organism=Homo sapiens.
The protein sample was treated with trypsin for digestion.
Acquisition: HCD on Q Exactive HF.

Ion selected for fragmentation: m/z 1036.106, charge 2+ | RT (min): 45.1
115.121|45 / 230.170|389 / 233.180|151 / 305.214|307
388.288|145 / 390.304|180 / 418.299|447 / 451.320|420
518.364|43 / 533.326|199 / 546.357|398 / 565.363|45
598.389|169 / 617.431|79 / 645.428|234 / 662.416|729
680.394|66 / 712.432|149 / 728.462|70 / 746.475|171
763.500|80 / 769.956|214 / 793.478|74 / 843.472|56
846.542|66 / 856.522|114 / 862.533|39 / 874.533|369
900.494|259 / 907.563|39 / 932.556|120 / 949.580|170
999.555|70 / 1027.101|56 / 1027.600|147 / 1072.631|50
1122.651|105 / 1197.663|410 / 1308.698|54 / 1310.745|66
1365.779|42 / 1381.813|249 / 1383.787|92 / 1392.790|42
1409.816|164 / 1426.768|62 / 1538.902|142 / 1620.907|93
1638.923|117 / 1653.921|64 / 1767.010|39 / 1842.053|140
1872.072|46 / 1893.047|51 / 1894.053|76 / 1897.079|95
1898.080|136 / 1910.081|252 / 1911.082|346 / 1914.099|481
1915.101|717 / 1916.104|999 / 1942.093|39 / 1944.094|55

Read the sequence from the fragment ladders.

The precursor at m/z 1036.106, charge 2+, has a neutral mass of 2070.197 Da.

We read the y series from the C-terminus, starting from water plus a proton (19.018):
y1 451.320: +432.302 = K(+304.21)
y2 565.363: +114.043 = N
y3 662.416: +97.053 = P
y5 862.533: +200.117 = possibly L/I + S, or T + V
y7 1122.651: +260.118 = possibly L/I + M(+15.99), or P + Y
y 1538.902: +416.251 = an unread stretch
y 1653.921: +115.019 = D
Gap between the last y ion and the whole peptide (MH+): 417.28 = L/I with the terminal +304.21

b ions in order from the N-terminus, measured from a proton (1.007):
b1 418.299: +417.292 = L/I with the terminal +304.21
b2 533.326: +115.027 = D
b3 680.394: +147.068 = F
b4 793.478: +113.084 = L/I
b5 949.580: +156.102 = R
b 1310.745: +361.165 = an unread stretch
b 1409.816: +99.071 = V
b 1620.907: +211.091 = possibly N + P
Step from the final b ion to the whole peptide (MH+ - H2O): 432.29 = K(+304.21)

Across the two ladders, b 1310.745 to the complement of y 862.533: 101.07 = T

Putting the steps together: [TMTpro]-LDFLR[260.118]TVPNK[TMTpro]. This is not a full sequence. Mass does not tell L from I, so L stands for either.

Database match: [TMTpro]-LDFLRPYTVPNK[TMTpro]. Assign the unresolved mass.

Gap 260.118 -> PY (260.116)
Peptide mass: 2070.212 Da (calculated).

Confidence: 90%
Fragment annotation: {"451.320": "y1 +K[TMTpro]", "565.363": "y2 +N", "662.416": "y3 +P", "862.533": "y5 +TV", "1122.651": "y7 +PY", "1538.902": "y10 +FLR", "769.956": "y10^2", "1653.921": "y11 +D", "418.299": "b1 +[TMTpro]-L", "533.326": "b2 +D", "680.394": "b3 +F", "793.478": "b4 +L", "949.580": "b5 +R", "1310.745": "b8 +PYT", "1409.816": "b9 +V", "1620.907": "b11 +PN", "932.556": "b5-17", "1392.790": "b9-17", "390.304": "a1", "1381.813": "a9", "1027.101": "prec-18^2", "1027.600": "prec-17^2", "305.214": "cleaved tag"}